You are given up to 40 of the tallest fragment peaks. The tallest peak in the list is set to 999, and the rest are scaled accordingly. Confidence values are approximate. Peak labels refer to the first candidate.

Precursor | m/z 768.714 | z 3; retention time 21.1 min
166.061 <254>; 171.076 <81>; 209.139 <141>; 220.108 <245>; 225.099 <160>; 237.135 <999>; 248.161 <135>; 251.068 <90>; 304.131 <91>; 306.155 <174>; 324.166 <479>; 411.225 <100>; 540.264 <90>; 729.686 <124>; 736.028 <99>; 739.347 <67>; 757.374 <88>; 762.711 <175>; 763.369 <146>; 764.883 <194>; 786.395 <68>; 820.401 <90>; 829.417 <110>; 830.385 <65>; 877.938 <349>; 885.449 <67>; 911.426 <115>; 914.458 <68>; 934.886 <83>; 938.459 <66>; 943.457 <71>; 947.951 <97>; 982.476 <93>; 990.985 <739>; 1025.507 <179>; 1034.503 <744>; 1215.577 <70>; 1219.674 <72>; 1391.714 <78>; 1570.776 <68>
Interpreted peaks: {"248.16": "y2", "411.23": "y3", "540.26": "y4", "1391.71": "y12", "764.88": "y13²⁺", "829.42": "y14²⁺", "877.94": "y15²⁺", "990.99": "y17²⁺", "1034.50": "y18²⁺", "237.14": "b2", "324.17": "b3", "820.40": "y14-H2O²⁺", "982.48": "y17-NH3²⁺", "306.16": "b3-H2O", "938.46": "b17-H2O²⁺", "209.14": "a2", "762.71": "precursor-H2O³⁺", "225.10": "internal-HS"}
Candidate sequences:
- VHSPEPEHPLRGDLAEEYTK, 90%
Modified residues: none; Calculated monoisotopic mass: 2303.1182 Da; Explained intensity: 68%; Observed mass: 2303.120 Da

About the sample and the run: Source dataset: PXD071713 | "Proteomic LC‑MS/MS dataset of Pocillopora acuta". The origin of the sample is Pocillopora acuta. The sample: material: whole larvae (pool of 10); time: planula larva. Digestion was done with trypsin. Spectra were acquired by HCD fragmentation; the instrument was Q Exactive HF.